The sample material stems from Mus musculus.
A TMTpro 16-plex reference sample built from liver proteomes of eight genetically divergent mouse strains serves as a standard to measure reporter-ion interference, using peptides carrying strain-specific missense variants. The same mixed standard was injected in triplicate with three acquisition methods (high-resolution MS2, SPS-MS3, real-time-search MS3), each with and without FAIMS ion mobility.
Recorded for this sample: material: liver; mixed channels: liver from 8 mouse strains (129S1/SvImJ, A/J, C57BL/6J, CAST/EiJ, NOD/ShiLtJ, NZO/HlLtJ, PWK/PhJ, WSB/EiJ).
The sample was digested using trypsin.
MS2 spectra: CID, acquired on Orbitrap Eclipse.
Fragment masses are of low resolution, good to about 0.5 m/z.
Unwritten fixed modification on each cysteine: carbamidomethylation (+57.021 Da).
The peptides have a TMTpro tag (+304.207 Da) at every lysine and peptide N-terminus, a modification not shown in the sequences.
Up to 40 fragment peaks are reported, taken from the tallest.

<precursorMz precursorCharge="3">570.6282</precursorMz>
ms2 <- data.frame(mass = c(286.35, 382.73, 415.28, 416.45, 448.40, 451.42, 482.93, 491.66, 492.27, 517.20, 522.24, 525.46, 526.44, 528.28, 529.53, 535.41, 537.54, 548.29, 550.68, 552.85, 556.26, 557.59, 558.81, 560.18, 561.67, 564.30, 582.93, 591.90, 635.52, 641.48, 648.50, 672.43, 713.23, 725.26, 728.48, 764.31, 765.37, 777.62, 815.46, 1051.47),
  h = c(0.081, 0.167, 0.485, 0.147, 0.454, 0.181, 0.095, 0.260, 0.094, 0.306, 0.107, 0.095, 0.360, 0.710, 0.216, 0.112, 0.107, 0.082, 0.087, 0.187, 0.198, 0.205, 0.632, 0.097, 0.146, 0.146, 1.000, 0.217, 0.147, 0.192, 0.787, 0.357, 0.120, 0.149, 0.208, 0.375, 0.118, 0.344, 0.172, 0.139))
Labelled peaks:
| m/z | ion |
|---|---|
| 286.35 | y2 |
| 415.28 | y3 |
| 528.28 | y4 |
| 641.48 | y5 |
| 728.48 | y6 |
| 815.46 | y7 |
| 635.52 | b4 |
| 448.40 | b6++ |
| 535.41 | b8++ |
| 591.90 | b9++ |
| 648.50 | b10++ |
| 713.23 | b11++ |
| 482.93 | b7-H2O++ |
| 526.44 | b8-H2O++ |
| 582.93 | b9-H2O++ |
| 416.45 | y3 M+1 |
Peptide matches:
* TGTAEMSSILEE(-18.01)R | leaning
* TGTAEMSSILE(-18.01)ER | doubtful
These differ only in where the modification sits.
Neutral mass: 1708.863 Da